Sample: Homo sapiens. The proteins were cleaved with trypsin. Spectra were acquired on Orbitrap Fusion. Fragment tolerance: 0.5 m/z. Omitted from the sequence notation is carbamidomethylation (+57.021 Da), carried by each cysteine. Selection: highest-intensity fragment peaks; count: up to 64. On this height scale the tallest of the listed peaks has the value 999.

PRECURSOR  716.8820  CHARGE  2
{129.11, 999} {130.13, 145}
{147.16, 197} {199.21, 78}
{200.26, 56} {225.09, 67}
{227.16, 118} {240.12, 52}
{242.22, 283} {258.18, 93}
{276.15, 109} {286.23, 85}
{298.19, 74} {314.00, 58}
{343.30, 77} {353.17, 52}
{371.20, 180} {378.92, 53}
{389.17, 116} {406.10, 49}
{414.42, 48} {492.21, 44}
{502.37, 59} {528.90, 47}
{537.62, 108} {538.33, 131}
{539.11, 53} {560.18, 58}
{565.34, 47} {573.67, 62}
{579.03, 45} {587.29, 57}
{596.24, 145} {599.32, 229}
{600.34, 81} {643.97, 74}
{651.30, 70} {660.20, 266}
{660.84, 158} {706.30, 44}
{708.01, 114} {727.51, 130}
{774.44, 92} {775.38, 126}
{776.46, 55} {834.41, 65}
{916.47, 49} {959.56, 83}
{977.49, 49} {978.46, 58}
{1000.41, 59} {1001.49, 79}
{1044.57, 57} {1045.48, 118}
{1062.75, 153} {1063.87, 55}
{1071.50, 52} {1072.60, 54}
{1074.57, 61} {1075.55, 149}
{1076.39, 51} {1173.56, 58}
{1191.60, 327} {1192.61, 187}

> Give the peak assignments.
147.16 -> y1 +K, 276.15 -> y2 +E, 1062.75 -> y10, 1191.60 -> y11 +E, 596.24 -> y11 2+, 242.22 -> b2 +LQ, 371.20 -> b3 +E, 1001.49 -> b9, 129.11 -> y1-H2O, 258.18 -> y2-H2O, 1044.57 -> y10-H2O, 1045.48 -> y10-NH3, 1173.56 -> y11-H2O, 225.09 -> b2-NH3, 353.17 -> b3-H2O, 343.30 -> a3, 708.01 -> precursor-H2O 2+, 1063.87 -> y10 M+1, 1192.61 -> y11 M+1

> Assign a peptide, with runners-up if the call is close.
1) LQEMAGKRSGVEK [very strong, 99%]

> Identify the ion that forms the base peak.
The ion y1-H2O gives the peak at m/z 129.11; it corresponds to the last residue (K), charge 1+ after loss of water.

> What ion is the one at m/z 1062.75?
Identity of m/z 1062.75: y10 - the last 10 residues (MAGKRSGVEK), charge 1+.

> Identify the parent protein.
Envoplakin (EVPL, Q92817), residues 1217 to 1229.

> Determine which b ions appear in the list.
b2, b3 and b9.